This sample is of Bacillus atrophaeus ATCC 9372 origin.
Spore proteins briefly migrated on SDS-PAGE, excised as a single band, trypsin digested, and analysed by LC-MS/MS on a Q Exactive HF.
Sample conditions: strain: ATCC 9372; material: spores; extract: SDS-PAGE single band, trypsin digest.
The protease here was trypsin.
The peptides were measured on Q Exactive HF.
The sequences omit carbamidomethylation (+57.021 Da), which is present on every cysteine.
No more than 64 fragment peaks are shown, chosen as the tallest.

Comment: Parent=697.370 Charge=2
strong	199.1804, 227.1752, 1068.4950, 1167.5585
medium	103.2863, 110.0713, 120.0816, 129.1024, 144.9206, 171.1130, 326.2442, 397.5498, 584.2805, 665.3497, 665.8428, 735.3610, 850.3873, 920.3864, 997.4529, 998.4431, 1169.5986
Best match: IIVAFDGSDNSKK, high
Formula: C61H100N16O21
Monoisotopic mass: 1392.7249 Da
Explained intensity: 81%
Bonds covered: 5 of 12
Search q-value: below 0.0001
Source protein: Stress response protein, UspA family (BATR1942_02470, A0ABM5LUC5)
Position in protein: 7-19
Neutral mass: 1392.725 Da
Peak annotations: b2 (227.1752), a2 (199.1804), y10 (1068.4950), y11 (1167.5585), y8 (850.3873), y9 (997.4529), y7 (735.3610), y1-H2O (129.1024), y11(2+) (584.2805), b3 (326.2442), F immonium (120.0816), int. VA (171.1130)